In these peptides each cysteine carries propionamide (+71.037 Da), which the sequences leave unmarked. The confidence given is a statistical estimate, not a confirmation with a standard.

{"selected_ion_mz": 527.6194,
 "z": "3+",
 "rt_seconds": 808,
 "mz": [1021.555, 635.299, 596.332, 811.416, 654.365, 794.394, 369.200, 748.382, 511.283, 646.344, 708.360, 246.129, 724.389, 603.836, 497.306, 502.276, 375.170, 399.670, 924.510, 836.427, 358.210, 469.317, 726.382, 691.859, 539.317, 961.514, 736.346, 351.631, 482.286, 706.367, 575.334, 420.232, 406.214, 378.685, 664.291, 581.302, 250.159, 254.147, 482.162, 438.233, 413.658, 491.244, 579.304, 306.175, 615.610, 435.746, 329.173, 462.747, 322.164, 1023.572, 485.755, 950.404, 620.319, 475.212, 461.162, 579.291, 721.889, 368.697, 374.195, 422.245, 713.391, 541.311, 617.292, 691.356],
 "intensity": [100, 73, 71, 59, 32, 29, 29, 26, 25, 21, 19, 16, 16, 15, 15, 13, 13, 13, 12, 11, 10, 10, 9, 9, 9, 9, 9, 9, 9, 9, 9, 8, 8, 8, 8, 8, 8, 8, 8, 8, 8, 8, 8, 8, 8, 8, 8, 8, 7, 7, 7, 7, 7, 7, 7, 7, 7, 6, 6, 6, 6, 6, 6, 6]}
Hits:
  CVTGKPISQGGIHGR (confident, 99%)
Molecular formula: C66H113N23O20S
Monoisotopic mass: 1579.8253 Da
Mass error: +7.0 ppm
Bond coverage: 10 of 14
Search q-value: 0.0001
Observed mass: 1579.836 Da
Peptide ends: one end was not made by the enzyme
Residues the ladder does not order: C1-V2, H13-R15
Interpreted peaks: 1021.56 = y10+ | 596.33 = y6+ | 811.42 = y8+ | 654.37 = y13++ | 794.39 = y8-NH3+ | 369.20 = y3+ | 511.28 = y10++ | 246.13 = a2+ | 724.39 = y7+ | 603.84 = y12++ | 502.28 = y10-H2O++ | 375.17 = b3+ | 924.51 = y9+ | 482.29 = y4+ | 575.33 = y11++ | 420.23 = b8-H2O++ | 406.21 = y8++ | 579.30 = y6-NH3+ | 329.17 = b6++ | 462.75 = y9++

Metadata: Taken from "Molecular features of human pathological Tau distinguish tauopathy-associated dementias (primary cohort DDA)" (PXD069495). Sample origin: Homo sapiens. Recorded for this sample: material: cerebral cortex; clinical group: Alzheimer disease; extract: sarkosyl-insoluble fraction. Peptides were generated by digestion with trypsin. For these measurements the instrument was timsTOF Pro.